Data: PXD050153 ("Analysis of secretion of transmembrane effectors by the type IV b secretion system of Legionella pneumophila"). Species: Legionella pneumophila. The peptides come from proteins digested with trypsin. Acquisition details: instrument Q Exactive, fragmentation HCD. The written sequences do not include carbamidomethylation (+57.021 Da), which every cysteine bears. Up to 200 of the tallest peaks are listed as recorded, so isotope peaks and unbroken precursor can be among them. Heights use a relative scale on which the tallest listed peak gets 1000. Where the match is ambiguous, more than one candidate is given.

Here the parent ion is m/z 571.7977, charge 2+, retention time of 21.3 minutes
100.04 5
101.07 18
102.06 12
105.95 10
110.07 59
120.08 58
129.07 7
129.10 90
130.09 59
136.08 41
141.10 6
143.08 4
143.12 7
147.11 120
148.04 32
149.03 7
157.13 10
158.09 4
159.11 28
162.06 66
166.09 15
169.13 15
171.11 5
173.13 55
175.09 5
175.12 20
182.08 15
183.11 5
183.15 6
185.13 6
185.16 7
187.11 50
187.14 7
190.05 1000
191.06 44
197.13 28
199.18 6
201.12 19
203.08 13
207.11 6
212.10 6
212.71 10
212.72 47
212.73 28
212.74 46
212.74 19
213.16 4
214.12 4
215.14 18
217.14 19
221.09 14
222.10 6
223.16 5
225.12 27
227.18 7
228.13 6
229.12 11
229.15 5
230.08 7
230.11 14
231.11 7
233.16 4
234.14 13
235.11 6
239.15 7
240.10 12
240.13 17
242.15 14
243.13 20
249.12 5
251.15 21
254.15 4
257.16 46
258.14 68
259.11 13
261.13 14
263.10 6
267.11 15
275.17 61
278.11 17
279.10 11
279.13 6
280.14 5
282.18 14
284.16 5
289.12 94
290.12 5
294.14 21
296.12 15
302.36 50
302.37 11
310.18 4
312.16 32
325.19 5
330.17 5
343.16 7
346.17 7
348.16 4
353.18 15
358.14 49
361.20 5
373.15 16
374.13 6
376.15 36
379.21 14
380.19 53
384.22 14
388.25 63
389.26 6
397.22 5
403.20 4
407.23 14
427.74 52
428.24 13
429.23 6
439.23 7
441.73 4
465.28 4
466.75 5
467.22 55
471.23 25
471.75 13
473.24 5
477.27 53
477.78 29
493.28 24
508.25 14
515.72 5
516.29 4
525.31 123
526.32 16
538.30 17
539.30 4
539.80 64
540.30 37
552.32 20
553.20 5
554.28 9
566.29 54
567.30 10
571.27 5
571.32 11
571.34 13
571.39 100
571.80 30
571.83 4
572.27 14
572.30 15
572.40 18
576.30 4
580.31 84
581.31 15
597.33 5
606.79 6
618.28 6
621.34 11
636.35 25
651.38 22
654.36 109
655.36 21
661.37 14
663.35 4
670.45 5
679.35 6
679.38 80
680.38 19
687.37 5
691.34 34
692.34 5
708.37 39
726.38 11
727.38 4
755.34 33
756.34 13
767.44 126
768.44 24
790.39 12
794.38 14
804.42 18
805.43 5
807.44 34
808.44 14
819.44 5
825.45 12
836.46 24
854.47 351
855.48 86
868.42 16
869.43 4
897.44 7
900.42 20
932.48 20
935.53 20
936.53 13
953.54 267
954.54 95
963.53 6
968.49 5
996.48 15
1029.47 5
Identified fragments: 101.07 = immonium Q, 102.06 = immonium E, 110.07 = immonium H, 129.10 = y1-H2O, 130.09 = y1-NH3, 147.11 = y1, 159.11 = int(VS-CO), 162.06 = a1, 173.13 = int(SL-CO), 183.11 = int(SL-H2O), 187.11 = int(VS), 190.05 = b1, 191.06 = b1 M+1, 201.12 = int(SL), 215.14 = int(LE-CO), 223.16 = int(HI-CO), 225.12 = b2-CH4SO, 242.15 = int(IQ), 243.13 = int(LE), 251.15 = int(HI), 257.16 = y2-H2O, 258.14 = y2-NH3, 261.13 = a2, 267.11 = int(EH), 275.17 = y2, 289.12 = b2, 290.12 = b2 M+1, 312.16 = b3-CH4SO, 330.17 = int(SLE), 348.16 = a3, 358.14 = b3-H2O, 376.15 = b3, 379.21 = int(HIQ), 380.19 = int(LEH), 384.22 = y6 2+, 388.25 = y3, 389.26 = y3 M+1, 427.74 = y7 2+, 428.24 = y7 2+ M+1, 429.23 = int(VSLE), 467.22 = int(SLEH), 471.23 = b4-H2O, 477.27 = y8 2+, 477.78 = y8 2+ M+1, 493.28 = int(LEHI), 508.25 = int(EHIQ), 525.31 = y4, 526.32 = y4 M+1, 539.80 = parent-CH4SO 2+, 540.30 = parent-CH4SO 2+ M+1, 554.28 = b5-CH4SO, 571.80 = parent 2+, 572.30 = parent 2+ M+1, 618.28 = b5, 636.35 = y5-H2O, 654.36 = y5, 655.36 = y5 M+1, 691.34 = b6-CH4SO, 692.34 = b6-CH4SO M+1, 755.34 = b6, 756.34 = b6 M+1, 767.44 = y6, 768.44 = y6 M+1, 804.42 = b7-CH4SO, 805.43 = b7-CH4SO M+1, 836.46 = y7-H2O, 854.47 = y7, 855.48 = y7 M+1, 868.42 = b7, 869.43 = b7 M+1, 932.48 = b8-CH4SO, 935.53 = y8-H2O, 936.53 = y8-H2O M+1, 953.54 = y8, 954.54 = y8 M+1, 968.49 = a8, 996.48 = b8
Peptide matches: {"[+42.0106]-M[+15.9949]VSLEHIQK": 0.99}
Mods: acetylation on the N-terminus and oxidation on M1; Chemical formula: C49H83N13O16S; Monoisotopic mass: 1141.5801 Da; Share of listed intensity explained: 71%; Cleavages seen: 8 of 8; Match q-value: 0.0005; Observed mass: 1141.581 Da; Order not shown by the fragments: none